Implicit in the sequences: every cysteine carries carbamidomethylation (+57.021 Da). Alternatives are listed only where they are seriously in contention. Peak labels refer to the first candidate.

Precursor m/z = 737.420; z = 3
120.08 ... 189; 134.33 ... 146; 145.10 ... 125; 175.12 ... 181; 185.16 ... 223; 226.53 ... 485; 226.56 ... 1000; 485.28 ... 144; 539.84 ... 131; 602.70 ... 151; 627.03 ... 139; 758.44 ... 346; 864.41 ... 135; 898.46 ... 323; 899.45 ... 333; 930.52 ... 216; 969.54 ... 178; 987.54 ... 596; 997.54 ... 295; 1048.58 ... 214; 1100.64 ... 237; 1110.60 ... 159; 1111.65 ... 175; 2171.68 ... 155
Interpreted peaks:
mz,ion
175.12,y1+
185.16,a2+
758.44,y6+
898.46,b8+
930.52,y8+
969.54,y9-H2O+
987.54,y9+
997.54,b9+
1100.64,y10+
1110.60,b10+
Top hit: VLQDKENAVLIGTAVEELIR
Probability correct: 0.90
Modifications: none; Elemental formula: C97H168N26O32; Theoretical neutral mass: 2209.2318 Da; Share of listed intensity explained: 44%; Measured neutral mass: 2209.238 Da; Residues whose order the peaks leave open: V1-A8, T13-A14, V15-I19

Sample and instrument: The biological material was derived from Fomitopsis pinicola. The protease used was trypsin. MS/MS acquired on Orbitrap Exploris 480.